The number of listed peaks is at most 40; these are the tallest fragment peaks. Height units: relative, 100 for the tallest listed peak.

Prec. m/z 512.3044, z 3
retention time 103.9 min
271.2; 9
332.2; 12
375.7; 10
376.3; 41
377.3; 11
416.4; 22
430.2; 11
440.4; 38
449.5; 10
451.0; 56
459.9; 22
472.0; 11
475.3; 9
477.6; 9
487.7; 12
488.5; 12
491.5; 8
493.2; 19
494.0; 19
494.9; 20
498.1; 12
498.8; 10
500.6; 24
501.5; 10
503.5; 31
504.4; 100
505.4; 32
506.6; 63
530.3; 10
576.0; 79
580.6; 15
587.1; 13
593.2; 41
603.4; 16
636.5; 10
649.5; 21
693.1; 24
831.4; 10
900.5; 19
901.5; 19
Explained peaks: 376.3 y1 +K(+229.16) | 504.4 y2 +Q | 430.2 b2 +(+229.16)-LS | 831.4 b6 | 416.4 b6 2+ | 459.9 b7 2+ +S | 580.6 b9 2+ +LQ | 451.0 b7-H2O 2+ | 506.6 precursor-H2O 3+ | 377.3 y1 iso1 | 505.4 y2 iso1
Top candidate: (+229.16)-LSC(+57.02)LGASLQK(+229.16)
Chance of being right: 0.99
PTMs: a TMT 6/10/11-plex tag on the N-terminus, carbamidomethylation on C3 and a TMT 6/10/11-plex tag on K10
Precursor mass error: -2.7 ppm
Matched intensity: 42%
Bonds covered: 5 of 9
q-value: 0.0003
Residues whose order the peaks leave open: L1-S2, C3-A6

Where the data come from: Sample source (organism): Homo sapiens. The sample was digested using trypsin. Fragmentation was carried out by CID, with Orbitrap Fusion Lumos as the instrument. Expect fragment mass errors of up to 0.5 m/z.